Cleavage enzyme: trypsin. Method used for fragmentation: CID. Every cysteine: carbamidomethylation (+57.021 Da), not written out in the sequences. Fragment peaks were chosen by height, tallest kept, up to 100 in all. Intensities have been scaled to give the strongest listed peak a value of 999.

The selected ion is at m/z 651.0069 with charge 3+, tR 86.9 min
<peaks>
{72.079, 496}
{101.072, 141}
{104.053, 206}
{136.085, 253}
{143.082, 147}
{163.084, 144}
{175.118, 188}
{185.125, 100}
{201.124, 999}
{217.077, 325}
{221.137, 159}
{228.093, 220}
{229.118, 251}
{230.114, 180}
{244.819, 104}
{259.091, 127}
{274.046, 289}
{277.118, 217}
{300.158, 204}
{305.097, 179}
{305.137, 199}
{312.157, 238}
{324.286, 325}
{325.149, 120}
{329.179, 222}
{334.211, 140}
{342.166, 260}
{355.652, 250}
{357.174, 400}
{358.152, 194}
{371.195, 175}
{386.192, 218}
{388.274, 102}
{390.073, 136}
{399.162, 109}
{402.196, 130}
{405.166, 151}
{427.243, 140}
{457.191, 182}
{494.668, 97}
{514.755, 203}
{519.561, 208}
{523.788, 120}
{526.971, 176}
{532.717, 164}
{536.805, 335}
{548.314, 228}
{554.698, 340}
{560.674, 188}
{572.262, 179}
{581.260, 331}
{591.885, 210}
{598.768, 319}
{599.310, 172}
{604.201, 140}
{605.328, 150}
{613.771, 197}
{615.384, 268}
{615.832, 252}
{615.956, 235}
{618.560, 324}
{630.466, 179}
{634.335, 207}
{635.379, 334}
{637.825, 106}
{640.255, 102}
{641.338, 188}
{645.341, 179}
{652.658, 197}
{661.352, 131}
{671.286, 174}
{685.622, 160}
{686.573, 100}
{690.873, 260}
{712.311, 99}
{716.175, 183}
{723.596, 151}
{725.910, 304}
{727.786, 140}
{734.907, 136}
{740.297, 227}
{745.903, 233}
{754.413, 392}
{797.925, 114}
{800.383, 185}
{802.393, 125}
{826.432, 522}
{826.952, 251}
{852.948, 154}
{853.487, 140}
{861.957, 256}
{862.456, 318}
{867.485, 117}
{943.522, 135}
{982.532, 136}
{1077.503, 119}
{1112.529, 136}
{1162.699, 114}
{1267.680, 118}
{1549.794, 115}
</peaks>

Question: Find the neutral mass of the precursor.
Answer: The calculation (m/z − 1.00728) × 3 returns 1949.999 Da.

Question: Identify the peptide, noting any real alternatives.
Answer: {"DLAGSGALGDLGAHTIDLVR": 0.90}

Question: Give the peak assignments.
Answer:
  72.079 imm V
  175.118 y1
  201.124 a2
  229.118 b2
  300.158 b3
  329.179 a4
  357.174 b4
  427.243 y7++
  572.262 b7
  605.328 y11++
  615.384 y5
  645.341 precursor-NH3+++
  725.910 y14++
  745.903 y15-NH3++
  754.413 y15++
  797.925 y16++
  826.432 y17++
  852.948 y18-H2O++
  853.487 y7
  861.957 y18++
  862.456 y18++ isotope

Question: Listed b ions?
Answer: b2, b3, b4 and b7.